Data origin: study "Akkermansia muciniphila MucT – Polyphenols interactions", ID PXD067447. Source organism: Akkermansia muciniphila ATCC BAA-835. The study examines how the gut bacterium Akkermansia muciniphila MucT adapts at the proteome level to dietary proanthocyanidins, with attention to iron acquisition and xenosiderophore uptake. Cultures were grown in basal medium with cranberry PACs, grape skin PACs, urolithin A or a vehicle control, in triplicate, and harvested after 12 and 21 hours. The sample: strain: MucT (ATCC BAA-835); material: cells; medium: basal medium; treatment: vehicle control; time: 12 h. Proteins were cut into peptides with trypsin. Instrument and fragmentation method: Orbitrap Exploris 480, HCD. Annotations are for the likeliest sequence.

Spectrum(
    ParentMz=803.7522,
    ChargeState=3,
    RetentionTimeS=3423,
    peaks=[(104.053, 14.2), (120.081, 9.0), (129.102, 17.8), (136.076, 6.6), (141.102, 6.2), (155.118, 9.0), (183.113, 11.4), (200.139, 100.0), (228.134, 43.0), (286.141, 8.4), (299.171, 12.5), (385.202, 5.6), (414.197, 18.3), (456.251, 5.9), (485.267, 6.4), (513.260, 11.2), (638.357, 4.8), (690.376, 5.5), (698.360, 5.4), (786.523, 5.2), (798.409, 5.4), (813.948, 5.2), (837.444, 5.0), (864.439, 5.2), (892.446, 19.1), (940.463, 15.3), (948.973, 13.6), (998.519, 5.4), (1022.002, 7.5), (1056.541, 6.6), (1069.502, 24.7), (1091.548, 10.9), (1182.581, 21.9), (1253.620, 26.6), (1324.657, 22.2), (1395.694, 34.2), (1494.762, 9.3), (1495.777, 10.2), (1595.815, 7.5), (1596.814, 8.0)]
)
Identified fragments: 690.376 y7, 837.444 y8 +F, 940.463 y9 +C, 1069.502 y10 +E, 1182.581 y11 +L, 1253.620 y12 +A, 1324.657 y13 +A, 1395.694 y14 +A, 698.360 y14++, 1494.762 y15 +V, 1595.815 y16 +T, 798.409 y16++, 892.446 y18++ +GM, 948.973 y19++ +L, 998.519 y20++ +V, 1091.548 y22++ +AD, 228.134 b2 +NI, 299.171 b3 +A, 414.197 b4 +D, 513.260 b5 +V, 129.102 y1-H2O, 200.139 a2, 286.141 internal-ADV, 104.053 imm M, 120.081 imm F, 1495.777 y15 13C, 1596.814 y16 13C
First choice: NIADVLGMTVAAALECFSAEKGAK [fairly confident, 90%]
Mods: none
Precursor mass error: +11.1 ppm
Intensity explained: 85%
Backbone bonds with an ion: 15 of 23
Protein: UvrABC system protein A (Amuc_2176, B2UPV5)
Organism: Akkermansia muciniphila
Stretches of unproven order: N1-I2, G7-M8, S18-K24